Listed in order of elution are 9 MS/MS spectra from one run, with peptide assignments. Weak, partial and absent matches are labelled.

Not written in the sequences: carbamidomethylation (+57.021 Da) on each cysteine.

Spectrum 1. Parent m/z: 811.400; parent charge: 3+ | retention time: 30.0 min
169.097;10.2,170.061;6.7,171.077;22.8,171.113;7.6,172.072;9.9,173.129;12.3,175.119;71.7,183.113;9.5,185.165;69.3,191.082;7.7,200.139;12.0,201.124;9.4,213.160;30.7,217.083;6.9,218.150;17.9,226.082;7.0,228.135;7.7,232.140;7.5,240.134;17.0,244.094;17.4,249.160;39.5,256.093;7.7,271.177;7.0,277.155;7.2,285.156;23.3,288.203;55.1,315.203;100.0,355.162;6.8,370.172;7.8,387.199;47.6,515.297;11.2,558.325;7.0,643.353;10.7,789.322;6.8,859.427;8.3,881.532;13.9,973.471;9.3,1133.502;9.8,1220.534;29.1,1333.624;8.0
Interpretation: LVLGNLSGTDQLSCNSEQKPDR at M+1, probability 60% or LVLGN[+0.9840]LSGTDQLSCNSEQKPDR, probability 20% or LVLGNLSGTDQ[+0.9840]LSCNSEQKPDR, probability 10%
Labelled peaks (best match): 171.113: int. LG; 172.072: int. GN; 173.129: int. LS-CO; 175.119: y1; 183.113: int. LS-H2O; 185.165: a2; 200.139: int. NL-CO; 201.124: int. LS; 213.160: b2; 217.083: int. TD; 228.135: int. NL; 244.094: int. DQ; 285.156: int. LGN; 370.172: y3-NH3; 387.199: y3; 515.297: y4; 643.353: y5; 859.427: y7; 973.471: y8; 1133.502: y9; 1220.534: y10; 1333.624: y11

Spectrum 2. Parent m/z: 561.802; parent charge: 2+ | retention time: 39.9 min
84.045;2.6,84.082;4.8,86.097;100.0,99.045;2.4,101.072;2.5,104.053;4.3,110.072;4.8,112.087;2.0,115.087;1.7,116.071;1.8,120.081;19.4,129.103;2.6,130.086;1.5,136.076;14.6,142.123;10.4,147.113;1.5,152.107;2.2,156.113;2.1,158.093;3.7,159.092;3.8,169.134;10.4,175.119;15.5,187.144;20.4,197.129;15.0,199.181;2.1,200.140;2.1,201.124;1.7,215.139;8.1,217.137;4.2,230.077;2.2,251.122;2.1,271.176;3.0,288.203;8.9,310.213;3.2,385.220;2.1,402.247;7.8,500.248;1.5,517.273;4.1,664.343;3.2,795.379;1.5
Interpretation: ITLMFN[+0.9840]NLR, probability 98%
Modifications: deamidation on N6; Elemental formula: C50H83N13O14S; Order not fixed by the main ion series: I1-T2
Labelled peaks: 86.097: immonium L/I; 104.053: immonium M; 112.087: immonium R-NH3; 120.081: immonium F; 158.093: y1-NH3; 175.119: y1; 187.144: a2; 197.129: b2-H2O; 215.139: b2; 230.077: int. N[+0.9840]N; 271.176: y2-NH3; 288.203: y2; 310.213: b3-H2O; 385.220: y3-NH3; 402.247: y3; 500.248: y4-NH3; 517.273: y4; 664.343: y5; 795.379: y6

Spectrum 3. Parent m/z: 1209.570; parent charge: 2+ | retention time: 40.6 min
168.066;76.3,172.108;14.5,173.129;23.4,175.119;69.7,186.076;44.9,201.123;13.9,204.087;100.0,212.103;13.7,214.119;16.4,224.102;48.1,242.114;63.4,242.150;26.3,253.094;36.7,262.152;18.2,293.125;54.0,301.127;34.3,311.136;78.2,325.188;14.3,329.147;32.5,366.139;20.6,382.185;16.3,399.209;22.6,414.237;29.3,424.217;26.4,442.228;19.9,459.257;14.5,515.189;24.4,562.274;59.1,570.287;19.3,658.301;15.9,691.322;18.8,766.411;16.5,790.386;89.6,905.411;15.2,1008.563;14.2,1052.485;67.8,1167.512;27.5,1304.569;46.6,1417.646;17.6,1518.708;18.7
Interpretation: TDPGSSIQLTIHDFDVEYHSR at M+1, probability 65% or TDPGSSIQ[+0.9840]LTIHDFDVEYHSR, probability 20%
Labelled peaks (best match): 175.119: y1; 224.102: int. PGS-H2O; 242.114: int. PGS; 262.152: y2; 329.147: int. PGSS; 382.185: y3-NH3; 399.209: y3; 442.228: int. PGSSI; 515.189: int. HDFD; 562.274: y4; 570.287: int. PGSSIQ; 658.301: b7; 691.322: y5; 790.386: y6; 905.411: y7; 1052.485: y8; 1167.512: y9; 1304.569: y10; 1417.646: y11; 1518.708: y12

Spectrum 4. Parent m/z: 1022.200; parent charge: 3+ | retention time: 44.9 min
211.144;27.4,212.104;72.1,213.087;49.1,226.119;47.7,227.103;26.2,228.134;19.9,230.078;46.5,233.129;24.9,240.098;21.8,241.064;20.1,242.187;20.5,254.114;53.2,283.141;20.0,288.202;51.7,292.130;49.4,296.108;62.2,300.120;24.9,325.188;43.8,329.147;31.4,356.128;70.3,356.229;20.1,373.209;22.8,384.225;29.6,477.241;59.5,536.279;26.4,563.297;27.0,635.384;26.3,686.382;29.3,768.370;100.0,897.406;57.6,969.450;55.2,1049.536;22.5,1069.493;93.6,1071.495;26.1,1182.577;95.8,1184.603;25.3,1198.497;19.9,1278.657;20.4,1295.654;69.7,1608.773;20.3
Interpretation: LKNLPSSPVFGSNVDNVLLTAEYQTSNR at M+1, probability 90%
Modifications: none; Elemental formula: C134H215N37O45; Order not fixed by the main ion series: L1-K2, L4-V17, T20-A21, Y23-Q24, T25-R28
Labelled peaks: 242.187: b2; 292.130: int. FGS; 325.188: int. NLP; 329.147: int. NVD; 356.229: b3; 477.241: y4; 635.384: b6-H2O; 768.370: y6; 897.406: y7; 1069.493: y9; 1182.577: y10; 1295.654: y11

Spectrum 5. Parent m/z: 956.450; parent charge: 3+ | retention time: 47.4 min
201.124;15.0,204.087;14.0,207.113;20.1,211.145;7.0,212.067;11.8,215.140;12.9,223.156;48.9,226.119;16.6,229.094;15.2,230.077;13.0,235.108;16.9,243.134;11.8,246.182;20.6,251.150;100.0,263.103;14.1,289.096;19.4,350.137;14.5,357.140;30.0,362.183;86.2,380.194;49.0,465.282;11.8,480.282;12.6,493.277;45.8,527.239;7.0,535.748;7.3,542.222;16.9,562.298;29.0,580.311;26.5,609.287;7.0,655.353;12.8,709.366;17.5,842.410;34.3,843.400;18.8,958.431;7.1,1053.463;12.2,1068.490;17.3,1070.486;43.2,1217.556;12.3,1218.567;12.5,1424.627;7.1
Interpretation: HLEISFDNNFLIPSGDGQ[+0.9840]CQNSFVK, probability 70% or HLEISFDNNFLIPSGDGQCQN[+0.9840]SFVK, probability 15% or HLEISFDNNFLIPSGDGQCQ[+0.9840]NSFVK, probability 5%
Labelled peaks (best match): 201.124: int. IS; 207.113: int. SF-CO; 211.145: int. IP; 215.140: int. LE-CO; 223.156: a2; 229.094: int. NN; 230.077: int. DN; 235.108: int. SF; 243.134: int. LE; 246.182: y2; 251.150: b2; 263.103: int. FD; 289.096: int. CQ; 350.137: int. SFD; 357.140: int. PSGD; 362.183: b3-H2O; 380.194: b3; 465.282: a4; 480.282: y4; 493.277: b4; 527.239: b9-NH3++; 535.748: b9++; 562.298: b5-H2O; 580.311: b5; 609.287: b10++; 709.366: b6-H2O; 842.410: b7; 1053.463: b9-NH3; 1068.490: y9; 1070.486: b9; 1217.556: b10; 1218.567: b10 M+1; 1424.627: y13

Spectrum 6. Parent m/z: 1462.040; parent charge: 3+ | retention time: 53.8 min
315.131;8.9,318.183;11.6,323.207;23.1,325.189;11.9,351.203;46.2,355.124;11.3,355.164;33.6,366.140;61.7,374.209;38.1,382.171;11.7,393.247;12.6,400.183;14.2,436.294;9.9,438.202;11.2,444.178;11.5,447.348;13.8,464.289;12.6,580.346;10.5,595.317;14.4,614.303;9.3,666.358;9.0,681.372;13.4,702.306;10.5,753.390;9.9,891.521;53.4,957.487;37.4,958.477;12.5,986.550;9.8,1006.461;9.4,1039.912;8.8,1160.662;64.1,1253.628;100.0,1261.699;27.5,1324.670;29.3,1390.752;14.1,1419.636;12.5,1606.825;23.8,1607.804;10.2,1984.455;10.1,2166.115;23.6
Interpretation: VQ[+0.9840]ADEQFGIWLDSSSPEQTVPYLWSEETPATPIGQAIHR, probability 25% or VQADEQ[+0.9840]FGIWLDSSSPEQTVPYLWSEETPATPIGQAIHR, probability 15% or VQADEQFGIWLDSSSPEQ[+0.9840]TVPYLWSEETPATPIGQAIHR, probability 15% or VQADEQFGIWLDSSSPEQTVPYLWSEETPATPIGQAIHR at M+1, probability 5%
Labelled peaks (best match): 318.183: int. FGI; 355.164: int. PEQ; 374.209: int. PYL; 444.178: int. ADEQ; 580.346: int. PIGQAI; 681.372: y6; 891.521: y8; 1160.662: y11; 1261.699: y12; 1390.752: y13; 1606.825: y15; 2166.115: y19

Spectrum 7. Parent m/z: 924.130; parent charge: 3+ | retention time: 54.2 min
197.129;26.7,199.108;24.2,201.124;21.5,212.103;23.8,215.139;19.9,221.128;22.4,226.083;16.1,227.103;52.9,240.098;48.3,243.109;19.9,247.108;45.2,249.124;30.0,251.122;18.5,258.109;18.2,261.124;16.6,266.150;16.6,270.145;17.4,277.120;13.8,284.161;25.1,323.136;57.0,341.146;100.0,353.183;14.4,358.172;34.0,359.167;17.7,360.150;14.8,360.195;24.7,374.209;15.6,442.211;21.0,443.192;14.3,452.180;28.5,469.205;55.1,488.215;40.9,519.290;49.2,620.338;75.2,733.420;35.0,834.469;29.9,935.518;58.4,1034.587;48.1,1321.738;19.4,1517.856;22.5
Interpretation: EQTFMFPENQPVSSLVTTITGSSLR at M+1, probability 60% or EQTFMFPEN[+0.9840]QPVSSLVTTITGSSLR, probability 20% or EQTFMFPENQ[+0.9840]PVSSLVTTITGSSLR, probability 10%
Labelled peaks (best match): 197.129: int. PV; 199.108: int. PE-CO; 201.124: int. SL; 215.139: int. TI; 221.128: int. TF-CO; 227.103: int. PE; 240.098: b2-H2O; 243.109: int. NQ; 249.124: int. TF; 258.109: b2; 266.150: int. PVS-H2O; 284.161: int. PVS; 341.146: b3-H2O; 469.205: int. PENQ; 488.215: b4-H2O; 519.290: y5; 620.338: y6; 733.420: y7; 834.469: y8; 935.518: y9; 1034.587: y10; 1321.738: y13; 1517.856: y15

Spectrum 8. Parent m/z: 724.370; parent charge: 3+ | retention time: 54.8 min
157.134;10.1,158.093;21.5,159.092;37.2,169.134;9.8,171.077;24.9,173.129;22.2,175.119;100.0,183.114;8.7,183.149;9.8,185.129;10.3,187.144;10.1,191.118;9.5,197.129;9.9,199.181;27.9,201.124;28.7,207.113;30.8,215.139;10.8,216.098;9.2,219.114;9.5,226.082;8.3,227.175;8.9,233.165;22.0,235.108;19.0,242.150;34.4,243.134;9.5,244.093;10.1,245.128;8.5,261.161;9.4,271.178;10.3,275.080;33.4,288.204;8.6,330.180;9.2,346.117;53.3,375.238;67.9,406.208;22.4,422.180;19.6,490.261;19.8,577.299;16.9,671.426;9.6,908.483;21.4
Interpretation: NCAISTENFLIFALSN[+0.9840]SLR, probability 90%
Modifications: deamidation on N16; Elemental formula: C95H151N25O31S; Order not fixed by the main ion series: N1-C2, I4-I11, F12-L14
Labelled peaks: 157.134: int. AI-CO; 158.093: y1-NH3; 173.129: int. IS-CO; 175.119: y1; 183.114: int. IS-H2O; 185.129: int. AI; 191.118: int. FA-CO; 199.181: int. LI-CO; 201.124: int. IS; 216.098: int. EN-CO; 219.114: int. FA; 226.082: int. EN-H2O; 227.175: int. LI; 233.165: int. FL-CO; 244.093: int. EN; 261.161: int. FL; 271.178: y2-NH3; 275.080: b2; 288.204: y2; 346.117: b3; 375.238: y3; 490.261: y4; 577.299: y5; 908.483: y8

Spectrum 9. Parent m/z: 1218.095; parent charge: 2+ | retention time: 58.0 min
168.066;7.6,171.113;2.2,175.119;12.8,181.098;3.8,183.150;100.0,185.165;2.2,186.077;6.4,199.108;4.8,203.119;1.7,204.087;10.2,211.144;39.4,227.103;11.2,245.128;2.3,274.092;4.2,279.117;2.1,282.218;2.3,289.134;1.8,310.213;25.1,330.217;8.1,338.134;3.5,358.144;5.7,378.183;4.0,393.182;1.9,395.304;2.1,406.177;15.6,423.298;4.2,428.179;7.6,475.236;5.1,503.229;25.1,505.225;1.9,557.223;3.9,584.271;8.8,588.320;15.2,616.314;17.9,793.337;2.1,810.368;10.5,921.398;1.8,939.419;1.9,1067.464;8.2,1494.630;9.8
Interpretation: [-17.0265]-QFFPIVIIPTNDEQPEMFMR, probability 90%
Modifications: cyclisation to pyroglutamate on the N-terminus; Elemental formula: C113H167N25O31S2; Order not fixed by the main ion series: Q1-F3, V6-I8, P9-D12, E13-Q14, P15-E16, M17-M19
Labelled peaks: 175.119: y1; 289.134: y2-NH3; 310.213: int. PIV; 358.144: int. PEM; 378.183: a3; 406.177: b3; 423.298: int. PIVI; 428.179: int. PTND; 475.236: a4; 503.229: b4; 557.223: int. PTNDE; 584.271: y4; 588.320: a5; 616.314: b5; 793.337: y6-NH3; 810.368: y6; 921.398: y7-NH3; 1067.464: y8; 1494.630: y12

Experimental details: The biological material was derived from Homo sapiens. Recorded for this sample: material: urinary exosomes. The proteins underwent trypsin digestion. Fragmentation method: HCD.